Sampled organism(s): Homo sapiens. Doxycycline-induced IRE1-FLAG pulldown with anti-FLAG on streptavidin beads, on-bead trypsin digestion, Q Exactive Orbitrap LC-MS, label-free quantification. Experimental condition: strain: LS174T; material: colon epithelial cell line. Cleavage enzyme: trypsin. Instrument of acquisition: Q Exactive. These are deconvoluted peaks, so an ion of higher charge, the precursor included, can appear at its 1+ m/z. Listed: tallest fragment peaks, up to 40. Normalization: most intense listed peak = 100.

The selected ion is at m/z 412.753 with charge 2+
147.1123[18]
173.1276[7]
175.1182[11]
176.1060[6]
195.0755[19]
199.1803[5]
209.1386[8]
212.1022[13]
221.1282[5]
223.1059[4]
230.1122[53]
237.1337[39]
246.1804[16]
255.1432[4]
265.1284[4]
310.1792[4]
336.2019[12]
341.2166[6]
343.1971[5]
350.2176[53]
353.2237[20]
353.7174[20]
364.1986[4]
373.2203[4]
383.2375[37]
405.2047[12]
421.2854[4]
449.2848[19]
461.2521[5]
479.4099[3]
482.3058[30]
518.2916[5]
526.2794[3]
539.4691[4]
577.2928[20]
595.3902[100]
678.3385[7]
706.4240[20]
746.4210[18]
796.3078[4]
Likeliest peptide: TQIVHVK, very high
Modified residues: none
Theoretical neutral mass: 823.4916 Da
Bond coverage: 5 of 6
From protein: Protein sel-1 homolog 3 (SEL1L3, Q68CR1)
Protein positions: 143-149
Protein's organism: Homo sapiens
Fragment ions: 147.1123 y1; 209.1386 int. VH-28; 212.1022 b2-18; 230.1122 b2; 237.1337 int. VH; 246.1804 y2; 336.2019 int. VHV; 341.2166 int. QIV; 343.1971 b3; 350.2176 int. IVH; 353.7174 y6-17^2; 383.2375 y3; 449.2848 int. IVHV; 482.3058 y4; 595.3902 y5; 706.4240 y6-17